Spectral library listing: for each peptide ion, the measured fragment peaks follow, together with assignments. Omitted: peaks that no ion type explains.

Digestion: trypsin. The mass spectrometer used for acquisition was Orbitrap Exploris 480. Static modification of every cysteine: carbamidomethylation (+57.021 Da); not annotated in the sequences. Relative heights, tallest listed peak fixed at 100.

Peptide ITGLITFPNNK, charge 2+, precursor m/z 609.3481
120.081 (4) "imm(F)"
129.102 (3) "y1-H2O"
143.118 (2) "int. GL-CO"
147.113 (2) "y1"
159.076 (2) "int. TG"
171.113 (2) "int. GL"
187.144 (23) "a2"
197.128 (5) "b2-H2O"
199.180 (2) "int. LI-CO"
212.103 (4) "int. PN"
215.139 (17) "b2"
227.176 (1) "int. LI"
244.166 (2) "a3"
249.124 (1) "int. TF"
254.150 (24) "b3-H2O"
261.156 (8) "y2"
272.161 (24) "b3"
326.146 (5) "int. PNN"
357.250 (17) "a4"
358.172 (2) "y3-NH3"
367.234 (5) "b4-H2O"
375.198 (4) "y3"
385.244 (14) "b4"
454.240 (5) "y4-H2O"
455.224 (18) "y4-NH3"
470.333 (2) "a5"
472.251 (100) "y4"
498.328 (1) "b5"
602.293 (5) "y5-NH3"
619.319 (27) "y5"
702.357 (1) "y6-H2O"
703.343 (2) "y6-NH3"
720.366 (48) "y6"
815.439 (1) "y7-H2O"
816.428 (3) "y7-NH3"
833.451 (38) "y7"
946.535 (6) "y8"
986.537 (1) "y9-NH3"
1003.556 (37) "y9"
1086.587 (2) "y10-H2O"
1104.602 (20) "y10"
Match confidence: very strong

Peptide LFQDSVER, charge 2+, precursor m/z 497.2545
112.087 (2) "imm(R-NH3)"
120.081 (44) "imm(F)"
157.108 (1) "y1-H2O"
158.092 (4) "y1-NH3"
175.119 (24) "y1"
233.165 (36) "a2"
244.093 (2) "int. QD"
261.160 (6) "b2"
276.135 (4) "int. FQ"
287.135 (2) "y2-NH3"
304.162 (6) "y2"
391.161 (1) "int. FQD"
403.229 (4) "y3"
490.262 (30) "y4"
588.261 (1) "y5-NH3"
605.288 (48) "y5"
715.336 (23) "y6-H2O"
716.321 (29) "y6-NH3"
733.347 (100) "y6"
863.395 (4) "y7-NH3"
880.415 (42) "y7"
Match confidence: very strong

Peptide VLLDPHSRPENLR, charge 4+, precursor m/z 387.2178
110.071 (9) "imm(H)"
112.087 (2) "imm(R-NH3)"
157.108 (1) "y1-H2O"
158.092 (6) "y1-NH3"
175.119 (68) "y1"
185.165 (27) "a2"
199.181 (5) "int. LL-CO"
207.124 (3) "int. PH-CO"
213.087 (13) "int. DP"
213.160 (16) "b2"
227.176 (1) "int. LL"
229.119 (1) "int. LD"
235.120 (6) "int. PH"
271.177 (1) "y2-NH3"
288.205 (2) "y2"
385.219 (1) "y3-NH3"
402.246 (2) "y3"
478.255 (1) "int. PHSR"
495.765 (2) "y8-H2O^2"
544.294 (3) "y9-H2O^2"
628.339 (8) "y5"
871.474 (29) "y7"
991.510 (11) "y8-NH3"
1008.532 (57) "y8"
1088.564 (12) "y9-NH3"
1105.585 (100) "y9"
1220.614 (7) "y10"
1333.698 (5) "y11"
Match confidence: very strong

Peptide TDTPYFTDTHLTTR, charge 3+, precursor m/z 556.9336
110.071 (37) "imm(H)"
136.076 (60) "imm(Y)"
217.082 (40) "b2"
490.298 (23) "y4"
627.358 (19) "y5"
728.404 (35) "y6"
843.431 (24) "y7"
944.478 (69) "y8"
1091.548 (100) "y9"
1254.613 (52) "y10"
1351.652 (44) "y11"
Match confidence: very strong

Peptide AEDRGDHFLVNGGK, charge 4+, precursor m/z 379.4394
110.071 (42) "imm(H)"
120.081 (81) "imm(F)"
129.102 (62) "y1-H2O"
130.086 (20) "y1-NH3"
147.113 (35) "y1"
173.092 (9) "a2"
204.134 (12) "y2"
261.156 (21) "y3"
358.172 (14) "y4-NH3"
375.199 (20) "y4"
444.183 (3) "int. DRGD"
457.240 (14) "y5-NH3"
474.267 (14) "y5"
570.327 (9) "y6-NH3"
587.351 (13) "y6"
644.263 (11) "b6"
717.393 (5) "y7-NH3"
734.416 (5) "y7"
753.327 (52) "a7"
781.322 (100) "b7"
900.395 (40) "a8"
928.390 (47) "b8"
1013.477 (10) "a9"
1041.472 (16) "b9"
1426.677 (10) "y13-NH3"
1443.693 (9) "y13"
Match confidence: very strong

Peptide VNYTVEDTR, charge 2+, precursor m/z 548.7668
112.087 (8) "imm(R-NH3)"
129.113 (2) "imm(R)"
136.076 (10) "imm(Y)"
157.108 (3) "y1-H2O"
158.092 (16) "y1-NH3"
175.119 (100) "y1"
197.092 (2) "b2-NH3"
214.119 (8) "b2"
276.167 (11) "y2"
391.194 (2) "y3"
520.236 (4) "y4"
619.305 (12) "y5"
720.349 (18) "y6"
883.416 (24) "y7"
997.457 (3) "y8"
Match confidence: very strong